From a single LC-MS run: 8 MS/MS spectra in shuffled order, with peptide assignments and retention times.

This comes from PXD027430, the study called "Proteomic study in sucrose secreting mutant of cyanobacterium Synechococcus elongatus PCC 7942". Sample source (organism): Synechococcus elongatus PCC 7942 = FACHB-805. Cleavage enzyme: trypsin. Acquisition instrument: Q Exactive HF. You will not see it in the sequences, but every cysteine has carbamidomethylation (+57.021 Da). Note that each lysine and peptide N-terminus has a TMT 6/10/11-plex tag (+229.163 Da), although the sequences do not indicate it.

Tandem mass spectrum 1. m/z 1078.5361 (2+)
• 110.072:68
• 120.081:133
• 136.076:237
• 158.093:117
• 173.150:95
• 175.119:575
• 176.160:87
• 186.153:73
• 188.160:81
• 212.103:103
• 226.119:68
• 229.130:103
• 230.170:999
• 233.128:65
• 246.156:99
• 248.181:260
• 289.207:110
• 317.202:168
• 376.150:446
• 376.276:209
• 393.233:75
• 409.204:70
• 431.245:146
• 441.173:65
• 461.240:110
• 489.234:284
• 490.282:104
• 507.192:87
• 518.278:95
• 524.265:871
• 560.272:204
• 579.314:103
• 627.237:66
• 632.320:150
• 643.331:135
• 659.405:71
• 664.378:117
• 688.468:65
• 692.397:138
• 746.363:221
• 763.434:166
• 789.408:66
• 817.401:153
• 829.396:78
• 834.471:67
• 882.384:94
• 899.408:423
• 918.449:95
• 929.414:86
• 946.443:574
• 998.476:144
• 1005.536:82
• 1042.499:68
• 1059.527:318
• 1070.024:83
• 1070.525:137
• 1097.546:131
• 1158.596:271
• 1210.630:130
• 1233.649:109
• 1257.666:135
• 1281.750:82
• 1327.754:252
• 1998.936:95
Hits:
* SNSNNAEIVVPYDMFAR (99%)
Fragment assignments: 175.119 = y(1) | 246.156 = y(2) | 524.265 = y(4) | 899.408 = y(7) | 998.476 = y(8) | 1097.546 = y(9) | 1210.630 = y(10) | 317.202 = b(1) | 431.245 = b(2) | 518.278 = b(3) | 632.320 = b(4) | 746.363 = b(5) | 817.401 = b(6) | 946.443 = b(7) | 1059.527 = b(8) | 1158.596 = b(9) | 1257.666 = b(10) | 158.093 = y(1)-NH3 | 229.130 = y(2)-NH3 | 882.384 = y(7)-NH3 | 929.414 = b(7)-NH3 | 1042.499 = b(8)-NH3 | 289.207 = a(1) | 490.282 = a(3) | 789.408 = a(6) | 918.449 = a(7) | 1070.024 = parent-NH3^2 | 376.150 = PYD internal | 507.192 = PYDM internal | 120.081 = imm. F | 136.076 = imm. Y | 230.170 = tag ion | 1070.525 = parent-NH3^2 isotope
Eluted at 74.4 min

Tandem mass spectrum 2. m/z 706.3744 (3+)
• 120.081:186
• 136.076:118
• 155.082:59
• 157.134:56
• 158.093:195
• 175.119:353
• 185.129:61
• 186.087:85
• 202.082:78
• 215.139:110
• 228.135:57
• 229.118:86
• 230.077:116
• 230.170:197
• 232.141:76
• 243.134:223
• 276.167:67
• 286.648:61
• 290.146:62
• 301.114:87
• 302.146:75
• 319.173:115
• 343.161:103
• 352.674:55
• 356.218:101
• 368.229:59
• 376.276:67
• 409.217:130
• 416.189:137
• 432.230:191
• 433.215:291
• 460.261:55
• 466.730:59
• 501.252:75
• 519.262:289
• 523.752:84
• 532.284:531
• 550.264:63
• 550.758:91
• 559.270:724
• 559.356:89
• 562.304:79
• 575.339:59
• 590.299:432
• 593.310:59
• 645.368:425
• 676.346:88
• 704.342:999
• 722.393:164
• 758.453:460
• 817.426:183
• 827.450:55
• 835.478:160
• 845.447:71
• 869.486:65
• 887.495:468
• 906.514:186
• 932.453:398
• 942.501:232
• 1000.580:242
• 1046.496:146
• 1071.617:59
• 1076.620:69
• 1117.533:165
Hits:
* SDSANLDNALELLVNSGR (99%)
Fragment assignments: 175.119 = y(1) | 232.141 = y(2) | 319.173 = y(3) | 433.215 = y(4) | 532.284 = y(5) | 645.368 = y(6) | 758.453 = y(7) | 887.495 = y(8) | 1000.580 = y(9) | 1071.617 = y(10) | 432.230 = b(2) | 519.262 = b(3) | 590.299 = b(4) | 704.342 = b(5) | 817.426 = b(6) | 932.453 = b(7) | 1046.496 = b(8) | 1117.533 = b(9) | 158.093 = y(1)-NH3 | 302.146 = y(3)-NH3 | 416.189 = y(4)-NH3 | 869.486 = y(8)-H2O | 501.252 = b(3)-H2O | 562.304 = a(4) | 676.346 = a(5) | 157.134 = AL-CO internal | 185.129 = AL internal | 186.087 = AN internal | 202.082 = NS internal | 215.139 = LE-CO internal | 228.135 = NL internal | 229.118 = LD internal | 230.077 = DN internal | 243.134 = LE internal | 301.114 = DNA internal | 343.161 = NLD internal | 356.218 = LEL internal | 230.170 = tag ion
Eluted at 89.8 min

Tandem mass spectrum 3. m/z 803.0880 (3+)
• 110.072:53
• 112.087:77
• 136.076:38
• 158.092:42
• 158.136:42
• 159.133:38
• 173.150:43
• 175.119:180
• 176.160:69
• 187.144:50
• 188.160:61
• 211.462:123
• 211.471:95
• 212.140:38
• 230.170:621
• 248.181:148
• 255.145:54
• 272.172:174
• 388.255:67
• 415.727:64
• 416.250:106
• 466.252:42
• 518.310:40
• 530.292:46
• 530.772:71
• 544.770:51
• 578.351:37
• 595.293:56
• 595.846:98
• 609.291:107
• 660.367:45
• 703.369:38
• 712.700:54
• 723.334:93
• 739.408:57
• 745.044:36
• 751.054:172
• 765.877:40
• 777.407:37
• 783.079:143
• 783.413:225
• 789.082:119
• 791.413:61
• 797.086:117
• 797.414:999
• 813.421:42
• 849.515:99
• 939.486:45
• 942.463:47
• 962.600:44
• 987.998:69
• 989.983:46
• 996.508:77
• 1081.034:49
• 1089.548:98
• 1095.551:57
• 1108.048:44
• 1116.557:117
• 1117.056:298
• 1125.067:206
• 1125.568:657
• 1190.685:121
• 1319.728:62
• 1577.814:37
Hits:
* WNSGREEEGGNLGYKPR (99%)
Fragment assignments: 175.119 = y(1) | 272.172 = y(2) | 849.515 = y(5) | 962.600 = y(6) | 1190.685 = y(9) | 595.846 = y(9)^2 | 1319.728 = y(10) | 660.367 = y(10)^2 | 1577.814 = y(12) | 939.486 = y(15)^2 | 996.508 = y(16)^2 | 416.250 = b(1) | 530.292 = b(2) | 415.727 = b(5)^2 | 544.770 = b(7)^2 | 609.291 = b(8)^2 | 723.334 = b(11)^2 | 158.092 = y(1)-NH3 | 255.145 = y(2)-NH3 | 987.998 = y(16)-NH3^2 | 813.421 = b(5)-NH3 | 942.463 = b(6)-NH3 | 388.255 = a(1) | 797.086 = parent-H2O^3 | 797.414 = parent-NH3^3 | 578.351 = GYK internal | 112.087 = imm. R-NH3 | 136.076 = imm. Y | 230.170 = tag ion
Eluted at 30.9 min

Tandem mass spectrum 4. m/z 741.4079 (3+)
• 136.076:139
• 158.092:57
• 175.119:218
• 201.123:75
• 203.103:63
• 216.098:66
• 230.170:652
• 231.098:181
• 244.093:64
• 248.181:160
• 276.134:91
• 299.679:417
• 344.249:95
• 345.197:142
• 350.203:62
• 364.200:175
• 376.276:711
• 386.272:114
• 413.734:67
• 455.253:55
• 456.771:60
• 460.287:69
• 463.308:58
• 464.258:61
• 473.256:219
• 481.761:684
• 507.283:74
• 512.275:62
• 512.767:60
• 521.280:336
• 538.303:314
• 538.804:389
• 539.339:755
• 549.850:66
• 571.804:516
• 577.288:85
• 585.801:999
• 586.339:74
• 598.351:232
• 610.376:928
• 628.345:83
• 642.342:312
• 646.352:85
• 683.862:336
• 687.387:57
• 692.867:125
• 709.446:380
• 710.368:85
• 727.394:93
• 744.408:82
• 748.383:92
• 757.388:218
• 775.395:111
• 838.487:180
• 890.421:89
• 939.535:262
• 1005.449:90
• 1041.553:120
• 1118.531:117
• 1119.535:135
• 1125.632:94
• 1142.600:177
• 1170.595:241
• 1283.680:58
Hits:
* RPDEVTNELTEVAYK (99%)
Fragment assignments: 376.276 = y(1) | 539.339 = y(2) | 610.376 = y(3) | 709.446 = y(4) | 838.487 = y(5) | 939.535 = y(6) | 386.272 = b(1) | 598.351 = b(3) | 299.679 = b(3)^2 | 727.394 = b(4) | 364.200 = b(4)^2 | 413.734 = b(5)^2 | 464.258 = b(6)^2 | 1041.553 = b(7) | 521.280 = b(7)^2 | 1170.595 = b(8) | 585.801 = b(8)^2 | 1283.680 = b(9) | 642.342 = b(9)^2 | 692.867 = b(10)^2 | 757.388 = b(11)^2 | 710.368 = b(4)-NH3 | 455.253 = b(6)-H2O^2 | 512.275 = b(7)-H2O^2 | 512.767 = b(7)-NH3^2 | 577.288 = b(8)-NH3^2 | 683.862 = b(10)-H2O^2 | 748.383 = b(11)-H2O^2 | 1142.600 = a(8) | 201.123 = VT internal | 203.103 = TE-CO internal | 216.098 = TN internal | 231.098 = TE internal | 244.093 = NE internal | 136.076 = imm. Y | 230.170 = tag ion
Eluted at 56.1 min

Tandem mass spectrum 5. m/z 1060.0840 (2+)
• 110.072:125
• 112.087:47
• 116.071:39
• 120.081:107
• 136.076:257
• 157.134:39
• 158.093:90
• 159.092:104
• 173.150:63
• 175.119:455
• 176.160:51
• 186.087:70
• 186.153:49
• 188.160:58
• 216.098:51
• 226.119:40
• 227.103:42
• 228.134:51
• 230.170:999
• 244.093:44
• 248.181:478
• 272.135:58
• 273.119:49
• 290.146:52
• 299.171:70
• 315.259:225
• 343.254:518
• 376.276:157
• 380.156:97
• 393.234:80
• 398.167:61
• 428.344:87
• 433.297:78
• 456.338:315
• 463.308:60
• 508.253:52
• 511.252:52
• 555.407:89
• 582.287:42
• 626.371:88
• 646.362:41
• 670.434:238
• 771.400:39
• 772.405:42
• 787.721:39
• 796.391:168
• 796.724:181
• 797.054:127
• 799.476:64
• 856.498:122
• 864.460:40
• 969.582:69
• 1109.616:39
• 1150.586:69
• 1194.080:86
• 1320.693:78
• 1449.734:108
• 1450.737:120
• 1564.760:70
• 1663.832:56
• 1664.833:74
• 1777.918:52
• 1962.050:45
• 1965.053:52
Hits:
* LIVDEGISQAGSLVAFDR (99%)
Fragment assignments: 175.119 = y(1) | 290.146 = y(2) | 508.253 = y(4) | 864.460 = y(8) | 1150.586 = y(11) | 1320.693 = y(13) | 1449.734 = y(14) | 1564.760 = y(15) | 1663.832 = y(16) | 343.254 = b(1) | 456.338 = b(2) | 555.407 = b(3) | 670.434 = b(4) | 799.476 = b(5) | 856.498 = b(6) | 969.582 = b(7) | 158.093 = y(1)-NH3 | 272.135 = y(2)-H2O | 273.119 = y(2)-NH3 | 315.259 = a(1) | 428.344 = a(2) | 216.098 = SQ internal | 112.087 = imm. R-NH3 | 120.081 = imm. F | 230.170 = tag ion | 1450.737 = y(14) isotope | 1664.833 = y(16) isotope
Eluted at 86.8 min

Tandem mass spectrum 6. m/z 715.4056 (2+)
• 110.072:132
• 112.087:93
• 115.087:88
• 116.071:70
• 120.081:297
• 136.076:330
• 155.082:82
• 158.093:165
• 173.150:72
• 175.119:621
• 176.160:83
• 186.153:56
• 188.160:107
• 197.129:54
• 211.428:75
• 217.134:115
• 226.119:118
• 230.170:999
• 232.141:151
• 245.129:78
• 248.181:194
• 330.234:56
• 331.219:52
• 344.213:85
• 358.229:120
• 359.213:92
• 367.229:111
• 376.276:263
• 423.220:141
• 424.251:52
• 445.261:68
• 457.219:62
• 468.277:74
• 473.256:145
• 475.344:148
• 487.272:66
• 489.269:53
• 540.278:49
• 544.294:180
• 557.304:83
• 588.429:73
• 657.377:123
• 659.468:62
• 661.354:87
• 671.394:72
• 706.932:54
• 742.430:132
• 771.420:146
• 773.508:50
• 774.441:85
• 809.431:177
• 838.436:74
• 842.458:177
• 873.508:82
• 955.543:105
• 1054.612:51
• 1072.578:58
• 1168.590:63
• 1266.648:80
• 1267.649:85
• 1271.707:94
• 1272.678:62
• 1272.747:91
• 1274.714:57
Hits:
* QMATLVPVEGR (99%)
Fragment assignments: 175.119 = y(1) | 232.141 = y(2) | 557.304 = y(5) | 1072.578 = y(10) | 358.229 = b(1) | 489.269 = b(2) | 661.354 = b(4) | 774.441 = b(5) | 873.508 = b(6) | 158.093 = y(1)-NH3 | 540.278 = y(5)-NH3 | 330.234 = a(1) | 112.087 = imm. R-NH3 | 230.170 = tag ion
Apparently also in the isolation window: NEALNAIVK (2+, m/z 715.44): 376.276 = y(1) | 473.256 = b(2) | 475.344 = y(2) | 544.294 = b(3) | 588.429 = y(3) | 657.377 = b(4) | 659.468 = y(4) | 771.420 = b(5) | 773.508 = y(5) | 842.458 = b(6) | 955.543 = b(7) | 1054.612 = b(8)
Eluted at 49.2 min

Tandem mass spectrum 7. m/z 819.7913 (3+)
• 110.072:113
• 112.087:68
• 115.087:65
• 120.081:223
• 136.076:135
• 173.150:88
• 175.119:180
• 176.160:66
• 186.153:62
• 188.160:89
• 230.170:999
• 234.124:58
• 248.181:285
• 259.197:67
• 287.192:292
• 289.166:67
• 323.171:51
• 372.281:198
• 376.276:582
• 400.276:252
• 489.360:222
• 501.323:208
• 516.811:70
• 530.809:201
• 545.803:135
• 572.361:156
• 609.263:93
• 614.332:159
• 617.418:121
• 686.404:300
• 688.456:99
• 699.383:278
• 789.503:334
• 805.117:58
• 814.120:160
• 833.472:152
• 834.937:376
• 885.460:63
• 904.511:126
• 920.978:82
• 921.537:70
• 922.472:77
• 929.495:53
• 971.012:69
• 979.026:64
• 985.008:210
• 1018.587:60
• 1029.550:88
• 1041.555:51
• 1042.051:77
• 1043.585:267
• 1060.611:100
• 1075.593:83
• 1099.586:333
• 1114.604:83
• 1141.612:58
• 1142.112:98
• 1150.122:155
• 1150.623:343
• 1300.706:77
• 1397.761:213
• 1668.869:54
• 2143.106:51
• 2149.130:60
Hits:
* GLTANFARPPQGNDTAQIK (99%)
Fragment assignments: 376.276 = y(1) | 489.360 = y(2) | 617.418 = y(3) | 688.456 = y(4) | 789.503 = y(5) | 1075.593 = y(8) | 1300.706 = y(10) | 1397.761 = y(11) | 699.383 = y(11)^2 | 979.026 = y(16)^2 | 1029.550 = y(17)^2 | 287.192 = b(1) | 400.276 = b(2) | 501.323 = b(3) | 572.361 = b(4) | 686.404 = b(5) | 833.472 = b(6) | 904.511 = b(7) | 1060.611 = b(8) | 530.809 = b(8)^2 | 1668.869 = b(14) | 834.937 = b(14)^2 | 885.460 = b(15)^2 | 920.978 = b(16)^2 | 985.008 = b(17)^2 | 1041.555 = b(18)^2 | 1043.585 = b(8)-NH3 | 259.197 = a(1) | 372.281 = a(2) | 814.120 = parent-NH3^3 | 323.171 = PPQ internal | 609.263 = PPQGND internal | 112.087 = imm. R-NH3 | 120.081 = imm. F | 230.170 = tag ion | 1042.051 = b(18)^2 isotope
Eluted at 45.7 min

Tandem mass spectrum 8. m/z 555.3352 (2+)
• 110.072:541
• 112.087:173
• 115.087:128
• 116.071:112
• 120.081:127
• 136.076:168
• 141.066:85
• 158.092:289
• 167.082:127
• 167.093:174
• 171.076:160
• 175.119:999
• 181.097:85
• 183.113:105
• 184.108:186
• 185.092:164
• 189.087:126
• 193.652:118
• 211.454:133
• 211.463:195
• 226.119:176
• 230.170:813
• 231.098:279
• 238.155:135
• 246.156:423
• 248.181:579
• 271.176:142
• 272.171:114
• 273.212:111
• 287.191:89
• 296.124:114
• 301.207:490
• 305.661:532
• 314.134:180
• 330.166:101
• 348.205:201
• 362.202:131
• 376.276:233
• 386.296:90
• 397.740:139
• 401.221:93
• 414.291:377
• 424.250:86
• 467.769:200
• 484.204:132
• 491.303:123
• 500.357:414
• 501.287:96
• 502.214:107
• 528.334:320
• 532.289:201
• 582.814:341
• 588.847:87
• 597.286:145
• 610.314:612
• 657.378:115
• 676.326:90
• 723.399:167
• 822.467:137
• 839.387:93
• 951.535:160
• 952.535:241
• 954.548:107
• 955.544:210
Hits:
* GHADIVIR (99%)
Fragment assignments: 175.119 = y(1) | 500.357 = y(4) | 287.191 = b(1) | 424.250 = b(2) | 610.314 = b(4) | 305.661 = b(4)^2 | 723.399 = b(5) | 362.202 = b(5)^2 | 822.467 = b(6) | 158.092 = y(1)-NH3 | 271.176 = y(2)-NH3 | 110.072 = imm. H | 112.087 = imm. R-NH3 | 230.170 = tag ion
Eluted at 19.6 min